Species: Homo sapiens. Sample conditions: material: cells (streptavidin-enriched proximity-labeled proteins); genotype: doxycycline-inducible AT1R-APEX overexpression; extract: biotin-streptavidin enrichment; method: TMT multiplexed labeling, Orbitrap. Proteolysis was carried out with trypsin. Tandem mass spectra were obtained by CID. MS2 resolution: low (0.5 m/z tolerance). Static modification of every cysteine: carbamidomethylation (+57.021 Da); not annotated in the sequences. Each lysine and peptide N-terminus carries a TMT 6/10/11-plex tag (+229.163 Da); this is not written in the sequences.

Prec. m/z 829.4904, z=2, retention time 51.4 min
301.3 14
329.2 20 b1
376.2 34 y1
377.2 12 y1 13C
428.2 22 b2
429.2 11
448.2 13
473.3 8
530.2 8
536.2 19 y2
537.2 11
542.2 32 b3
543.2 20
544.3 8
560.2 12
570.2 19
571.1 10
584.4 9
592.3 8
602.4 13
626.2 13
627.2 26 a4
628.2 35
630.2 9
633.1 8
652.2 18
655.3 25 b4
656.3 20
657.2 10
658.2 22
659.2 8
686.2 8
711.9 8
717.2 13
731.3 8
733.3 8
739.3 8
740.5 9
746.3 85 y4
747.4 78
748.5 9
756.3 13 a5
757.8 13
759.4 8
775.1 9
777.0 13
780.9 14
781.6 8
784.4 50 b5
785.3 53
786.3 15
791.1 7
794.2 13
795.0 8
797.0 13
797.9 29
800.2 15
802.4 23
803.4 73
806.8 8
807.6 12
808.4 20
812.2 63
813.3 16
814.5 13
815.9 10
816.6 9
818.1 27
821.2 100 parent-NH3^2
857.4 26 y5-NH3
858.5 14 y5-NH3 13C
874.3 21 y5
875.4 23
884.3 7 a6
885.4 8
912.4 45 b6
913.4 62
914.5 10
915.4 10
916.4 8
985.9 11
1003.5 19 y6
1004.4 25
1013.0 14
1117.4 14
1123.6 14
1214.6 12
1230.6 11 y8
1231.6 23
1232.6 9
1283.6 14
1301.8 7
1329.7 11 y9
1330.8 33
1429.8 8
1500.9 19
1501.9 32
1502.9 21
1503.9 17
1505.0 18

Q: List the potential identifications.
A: VVNLEQPLCK
Confidence in the match: confident
Also possible: none close

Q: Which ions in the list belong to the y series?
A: y1, y2, y4, y5, y6, y8 and y9.

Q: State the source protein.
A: Inactive tyrosine-protein kinase PEAK1 (PEAK1, Q9H792), residues 464 to 473.